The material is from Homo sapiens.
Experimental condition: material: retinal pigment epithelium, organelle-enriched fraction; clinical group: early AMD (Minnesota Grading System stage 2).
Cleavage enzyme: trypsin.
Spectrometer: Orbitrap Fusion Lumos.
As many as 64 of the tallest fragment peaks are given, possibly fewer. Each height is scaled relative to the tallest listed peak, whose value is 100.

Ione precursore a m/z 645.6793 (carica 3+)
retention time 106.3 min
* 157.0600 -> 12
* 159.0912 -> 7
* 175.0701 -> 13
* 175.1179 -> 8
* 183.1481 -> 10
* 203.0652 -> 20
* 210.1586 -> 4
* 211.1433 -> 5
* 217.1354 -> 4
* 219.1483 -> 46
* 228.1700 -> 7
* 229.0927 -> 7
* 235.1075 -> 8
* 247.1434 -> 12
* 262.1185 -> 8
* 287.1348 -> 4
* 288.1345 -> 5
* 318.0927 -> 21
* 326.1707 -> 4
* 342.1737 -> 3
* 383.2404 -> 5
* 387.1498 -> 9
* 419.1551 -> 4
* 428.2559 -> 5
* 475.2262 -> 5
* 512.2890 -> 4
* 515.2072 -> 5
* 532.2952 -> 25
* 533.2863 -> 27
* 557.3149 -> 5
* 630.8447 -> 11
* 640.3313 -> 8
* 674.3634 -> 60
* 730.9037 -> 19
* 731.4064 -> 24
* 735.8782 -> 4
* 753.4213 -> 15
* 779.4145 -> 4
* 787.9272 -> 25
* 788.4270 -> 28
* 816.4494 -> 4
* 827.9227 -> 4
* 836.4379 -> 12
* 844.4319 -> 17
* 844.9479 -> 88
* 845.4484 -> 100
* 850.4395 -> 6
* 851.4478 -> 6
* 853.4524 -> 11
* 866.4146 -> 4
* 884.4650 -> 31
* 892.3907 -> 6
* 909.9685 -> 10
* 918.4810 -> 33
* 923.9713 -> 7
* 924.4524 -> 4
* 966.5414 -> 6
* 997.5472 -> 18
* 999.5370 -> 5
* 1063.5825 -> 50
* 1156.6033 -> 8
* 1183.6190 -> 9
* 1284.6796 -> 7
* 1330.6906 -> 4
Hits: {"VFNNISFLRPVDVQMR": 0.99}
Mods: none | Formula: C87H139N25O23S | Mass error: -1.8 ppm | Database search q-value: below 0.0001 | Precursor neutral mass: 1934.016 Da | Order not shown by the fragments: L8-R9, P10-D12, V13-M15
Matched peaks: 845.4484 -> y14^2 isotope | 844.9479 -> y14^2 | 674.3634 -> y11^2 | 219.1483 -> a2 | 918.4810 -> y15^2 | 788.4270 -> y13^2 isotope | 533.2863 -> y4 | 787.9272 -> y13^2 | 731.4064 -> y12^2 isotope | 730.9037 -> y12^2 | 844.4319 -> y7 | 836.4379 -> y14-NH3^2 | 247.1434 -> b2 | 630.8447 -> y10^2 | 909.9685 -> y15-NH3^2 | 175.1179 -> y1 | 235.1075 -> int. SF | 262.1185 -> int. FN | 229.0927 -> int. NN | 557.3149 -> y9^2 | 475.2262 -> b4 | 1330.6906 -> y11-NH3 | 779.4145 -> y13-NH3^2 | 342.1737 -> int. NNI
Probably mixed in: SDDFGQTWIMIQEHVK [z=3] - 203.0652 -> b2 | 318.0927 -> b3 | 383.2404 -> y3 | 753.4213 -> y6 | 884.4650 -> y7 | 997.5472 -> y8 | 1183.6190 -> y9 | 1284.6796 -> y10